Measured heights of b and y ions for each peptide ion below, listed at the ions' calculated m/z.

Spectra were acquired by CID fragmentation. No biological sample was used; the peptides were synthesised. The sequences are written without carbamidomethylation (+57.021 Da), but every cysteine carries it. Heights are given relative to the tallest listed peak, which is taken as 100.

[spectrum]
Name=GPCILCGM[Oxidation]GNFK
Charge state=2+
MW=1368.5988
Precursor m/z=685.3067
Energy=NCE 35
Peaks
294.181 / 9% "y(2)"; 315.112 / 28% "b(3)"; 408.224 / 4% "y(3)"; 428.196 / 20% "b(4)"; 465.246 / 18% "y(4)";
528.254 / 1% "y(9) 2+"; 541.280 / 35% "b(5)"; 608.270 / 15% "y(10) 2+"; 612.281 / 7% "y(5)"; 656.796 / 8% "y(11) 2+";
669.302 / 49% "y(6)"; 701.311 / 16% "b(6)"; 758.332 / 5% "b(7)"; 829.333 / 100% "y(7)"; 905.368 / 10% "b(8)";
942.417 / 100% "y(8)"; 962.389 / 4% "b(9)"; 1055.501 / 31% "y(9)"; 1076.432 / 8% "b(10)"; 1215.532 / 9% "y(10)";
1223.501 / 9% "b(11)"

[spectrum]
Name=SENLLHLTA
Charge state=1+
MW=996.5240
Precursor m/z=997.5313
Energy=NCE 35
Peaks
441.246 / 15% "y(4)"; 444.209 / 2% "b(4)"; 554.330 / 3% "y(5)"; 557.293 / 3% "b(5)"; 667.414 / 1% "y(6)";
694.352 / 37% "b(6)"; 781.457 / 4% "y(7)"; 807.436 / 100% "b(7)"; 908.484 / 57% "b(8)"; 910.499 / 2% "y(8)"

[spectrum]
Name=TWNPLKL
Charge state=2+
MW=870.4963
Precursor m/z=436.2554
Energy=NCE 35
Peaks
132.102 / 4% "y(1)"; 260.197 / 35% "y(2)"; 288.134 / 74% "b(2)"; 370.708 / 4% "b(6) 2+"; 373.281 / 2% "y(3)";
385.732 / 2% "y(6) 2+"; 402.177 / 7% "b(3)"; 470.334 / 33% "y(4)"; 584.377 / 100% "y(5)"; 612.314 / 13% "b(5)";
740.409 / 9% "b(6)"; 770.456 / 1% "y(6)"